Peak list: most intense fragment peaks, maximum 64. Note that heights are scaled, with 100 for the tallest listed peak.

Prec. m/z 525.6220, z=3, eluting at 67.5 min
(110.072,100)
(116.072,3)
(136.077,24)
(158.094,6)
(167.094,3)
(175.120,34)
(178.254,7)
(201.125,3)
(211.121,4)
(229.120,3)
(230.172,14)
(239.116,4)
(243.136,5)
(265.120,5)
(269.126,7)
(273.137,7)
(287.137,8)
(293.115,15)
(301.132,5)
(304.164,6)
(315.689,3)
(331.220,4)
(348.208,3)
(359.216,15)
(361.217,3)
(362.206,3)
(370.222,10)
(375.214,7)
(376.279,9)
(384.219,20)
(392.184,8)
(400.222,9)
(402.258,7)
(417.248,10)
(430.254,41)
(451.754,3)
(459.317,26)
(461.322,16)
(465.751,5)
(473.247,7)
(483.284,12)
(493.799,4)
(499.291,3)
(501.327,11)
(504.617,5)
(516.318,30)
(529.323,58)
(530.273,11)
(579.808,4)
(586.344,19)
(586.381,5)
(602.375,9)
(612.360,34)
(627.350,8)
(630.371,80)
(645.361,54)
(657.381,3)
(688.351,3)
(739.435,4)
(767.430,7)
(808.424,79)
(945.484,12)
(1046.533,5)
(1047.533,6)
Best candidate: (+229.16)-EAVTHYEVLER 0.99
PTMs: a TMT 6/10/11-plex tag on the N-terminus
Theoretical neutral mass: 1573.8303 Da
Precursor error: +8.8 ppm
Intensity explained: 84%
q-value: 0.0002
Organism: Desulfitobacterium hafniense
Observed mass: 1573.844 Da
Order not shown by the fragments: none
Ion assignments:
ion	m/z
imm(H)	110.072
imm(Y)	136.077
y1-NH3	158.094
y1	175.120
internal-VT	201.125
internal-TH-CO	211.121
internal-EV	229.120
intact tag	230.172
internal-TH	239.116
internal-LE	243.136
internal-YE-CO	265.120
internal-HY-CO	273.137
y2-NH3	287.137
internal-YE	293.115
internal-HY	301.132
y2	304.164
a1	331.220
b1	359.216
b5-H2O^2+	375.214
b5^2+	384.219
internal-YEV	392.184
y3-NH3	400.222
a2	402.258
y3	417.248
b2	430.254
b6^2+	465.751
y7^2+	473.247
y4-NH3	499.291
a3	501.327
y4	516.318
b3	529.323
b7^2+	530.273
b8^2+	579.808
a4	602.375
b4-H2O	612.360
y5-H2O	627.350
b4	630.371
y5	645.361
a5	739.435
b5	767.430
y6	808.424
y7	945.484
y8	1046.533
y8 13C	1047.533

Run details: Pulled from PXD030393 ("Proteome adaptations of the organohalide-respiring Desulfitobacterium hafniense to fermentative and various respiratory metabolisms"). Taxonomy: Desulfitobacterium hafniense DCB-2. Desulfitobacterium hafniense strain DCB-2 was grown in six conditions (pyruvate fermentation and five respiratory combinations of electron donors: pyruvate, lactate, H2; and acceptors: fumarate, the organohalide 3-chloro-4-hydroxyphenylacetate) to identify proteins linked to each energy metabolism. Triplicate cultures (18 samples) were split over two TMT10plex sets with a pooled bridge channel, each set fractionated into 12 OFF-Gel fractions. The sample: strain: DCB-2; material: cells; extract: OFF-Gel peptide fraction; fraction: 02. The peptides come from proteins digested with trypsin. The instrument in this experiment was Orbitrap Fusion Lumos; ions were fragmented by HCD.